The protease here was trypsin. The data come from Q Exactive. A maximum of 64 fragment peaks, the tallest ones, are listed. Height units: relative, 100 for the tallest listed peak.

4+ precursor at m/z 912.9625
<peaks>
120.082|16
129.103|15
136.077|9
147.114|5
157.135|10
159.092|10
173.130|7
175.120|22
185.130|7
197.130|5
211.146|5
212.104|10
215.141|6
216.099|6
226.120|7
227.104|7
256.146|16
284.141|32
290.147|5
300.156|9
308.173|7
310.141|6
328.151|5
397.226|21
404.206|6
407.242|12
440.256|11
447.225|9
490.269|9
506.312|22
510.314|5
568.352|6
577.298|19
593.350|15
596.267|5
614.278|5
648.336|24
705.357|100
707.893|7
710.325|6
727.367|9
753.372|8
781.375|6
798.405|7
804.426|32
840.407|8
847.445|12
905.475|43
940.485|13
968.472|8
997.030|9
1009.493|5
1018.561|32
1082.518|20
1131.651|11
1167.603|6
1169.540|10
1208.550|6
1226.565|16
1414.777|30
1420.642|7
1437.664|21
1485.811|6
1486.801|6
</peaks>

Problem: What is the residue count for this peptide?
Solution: 36 amino acid residues.

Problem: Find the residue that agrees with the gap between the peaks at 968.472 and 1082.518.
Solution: Difference 114.046, in line with asparagine (N) (residue mass 114.043).

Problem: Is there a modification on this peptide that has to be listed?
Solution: Yes. Modification list: carbamidomethylation on C7.

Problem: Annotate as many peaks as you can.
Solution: y1 = 175.120, y2 = 290.147, y4 = 490.269, y5 = 577.298, y6 = 648.336, y7 = 705.357, y8 = 804.426, y9 = 905.475, y10 = 1018.561, y11 = 1131.651, y13 = 1414.777, y13++ = 707.893, y14 = 1485.811, b3 = 308.173, b4 = 407.242, b5 = 506.312, b6 = 593.350, b7 = 753.372, b8 = 840.407, b10 = 968.472, b11 = 1082.518, b12 = 1169.540, b13 = 1226.565, b15 = 1437.664, b9-H2O++ = 447.225, b13-H2O = 1208.550, b15-NH3 = 1420.642, b15-H2O++ = 710.325, int. IA-CO = 157.135, int. IA = 185.130, int. LT-H2O = 197.130, int. PN = 212.104, int. LT = 215.141, int. TN = 216.099, int. PE = 227.104, int. PW-CO = 256.146, int. PW = 284.141, int. PET-H2O = 310.141, int. PET = 328.151, int. PWI = 397.226, int. PWIL = 510.314, int. PETATN = 614.278, imm W = 159.092

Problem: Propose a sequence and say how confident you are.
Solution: HGIVVSC[Carbamidomethyl]SAGNSGPNPETATNIAPWILTVGASTVDR (99%)

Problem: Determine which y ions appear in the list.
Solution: y1, y2, y4, y5, y6, y7, y8, y9, y10, y11, y13 and y14.

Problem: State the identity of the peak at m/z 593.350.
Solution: At m/z 593.350: b6, corresponding to the first 6 residues (HGIVVS), charge 1+.

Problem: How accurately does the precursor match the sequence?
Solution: The calculated value is m/z 912.9573, and the resulting error is +5.7 ppm.